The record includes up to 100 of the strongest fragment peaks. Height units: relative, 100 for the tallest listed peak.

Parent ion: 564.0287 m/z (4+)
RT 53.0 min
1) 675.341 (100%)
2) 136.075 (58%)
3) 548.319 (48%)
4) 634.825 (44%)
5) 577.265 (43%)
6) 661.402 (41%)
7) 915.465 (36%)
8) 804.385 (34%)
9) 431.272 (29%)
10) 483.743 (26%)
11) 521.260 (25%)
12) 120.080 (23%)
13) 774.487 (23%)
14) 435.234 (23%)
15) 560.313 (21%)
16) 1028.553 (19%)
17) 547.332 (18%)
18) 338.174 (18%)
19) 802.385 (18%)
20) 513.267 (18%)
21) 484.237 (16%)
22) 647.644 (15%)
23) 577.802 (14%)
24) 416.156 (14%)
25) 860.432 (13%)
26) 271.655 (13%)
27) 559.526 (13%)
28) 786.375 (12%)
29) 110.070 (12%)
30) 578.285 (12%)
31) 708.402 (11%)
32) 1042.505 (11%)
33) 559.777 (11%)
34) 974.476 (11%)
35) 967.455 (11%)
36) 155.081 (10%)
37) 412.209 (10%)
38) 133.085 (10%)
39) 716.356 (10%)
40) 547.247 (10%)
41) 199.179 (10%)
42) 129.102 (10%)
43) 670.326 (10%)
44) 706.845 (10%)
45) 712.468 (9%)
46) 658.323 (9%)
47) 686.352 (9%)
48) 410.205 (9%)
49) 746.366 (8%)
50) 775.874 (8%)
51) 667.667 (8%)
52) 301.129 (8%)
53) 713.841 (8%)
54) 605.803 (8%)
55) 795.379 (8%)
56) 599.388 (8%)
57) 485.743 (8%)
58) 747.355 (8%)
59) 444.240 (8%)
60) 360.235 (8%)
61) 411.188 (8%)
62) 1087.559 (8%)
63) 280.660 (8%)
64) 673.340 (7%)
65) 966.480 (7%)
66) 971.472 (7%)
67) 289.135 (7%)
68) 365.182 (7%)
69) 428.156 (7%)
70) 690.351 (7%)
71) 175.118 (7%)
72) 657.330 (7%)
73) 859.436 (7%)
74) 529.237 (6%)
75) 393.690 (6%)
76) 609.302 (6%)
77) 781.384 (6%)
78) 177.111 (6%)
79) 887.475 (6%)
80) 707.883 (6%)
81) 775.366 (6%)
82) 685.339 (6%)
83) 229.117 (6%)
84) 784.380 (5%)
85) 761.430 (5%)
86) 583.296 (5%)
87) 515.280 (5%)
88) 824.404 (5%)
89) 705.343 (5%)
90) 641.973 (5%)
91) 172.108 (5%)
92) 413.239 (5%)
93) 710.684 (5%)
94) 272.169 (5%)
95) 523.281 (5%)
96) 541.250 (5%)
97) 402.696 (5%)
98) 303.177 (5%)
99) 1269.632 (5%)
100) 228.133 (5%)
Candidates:
1. QALDLYHFALNYEN[Deamidated]EAGRK (0.99)
Modified residues: deamidation on N14 | Calculated mass: 2252.0862 Da | Share of listed intensity explained: 50% | Source protein: Transcription regulatory protein SNF2 (SNF2, P22082) | Location: 1553-1571 | Taxon: Saccharomyces cerevisiae
What each peak is: 110.07 (imm(H)) | 120.08 (imm(F)) | 129.10 (y1-H2O) | 136.08 (imm(Y)) | 172.11 (a2) | 228.13 (internal LN) | 229.12 (internal LD) | 271.66 (y5-H2O++) | 280.66 (y5++) | 301.13 (internal YH) | 338.17 (y6++) | 360.24 (y3) | 393.69 (y7-H2O++) | 402.70 (y7++) | 410.21 (b4-H2O) | 411.19 (b4-NH3) | 412.21 (b7-H2O++) | 413.24 (internal ALDL) | 431.27 (y4) | 485.74 (b8-H2O++) | 521.26 (b9-H2O++) | 523.28 (b5-H2O) | 529.24 (internal DLYH) | 541.25 (y9++) | 559.53 (precursor-H2O++++) | 559.78 (precursor-NH3++++) | 560.31 (y5) | 577.80 (b10-H2O++) | 609.30 (y15+++) | 634.83 (b11-H2O++) | 647.64 (y16+++) | 657.33 (y6-H2O) | 658.32 (y6-NH3) | 675.34 (y6) | 685.34 (y17+++) | 686.35 (b6-H2O) | 706.85 (y12++) | 716.36 (b12-H2O++) | 775.37 (y13++) | 775.87 (y13++ iso1) | 786.38 (y7-H2O) | 804.39 (y7) | 967.46 (y8) | 971.47 (b8-NH3) | 1042.51 (b9-NH3) | 1269.63 (b11-NH3)

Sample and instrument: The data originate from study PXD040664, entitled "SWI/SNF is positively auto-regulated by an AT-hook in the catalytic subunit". Derived from Saccharomyces cerevisiae. Conditions of this sample: material: purified SWI/SNF complex bound to nucleosomes; treatment: BS3 crosslinking; dose: 115 uM BS3; time: 2 h crosslinking. For digestion, trypsin was used. Acquisition: HCD on LTQ Orbitrap Elite.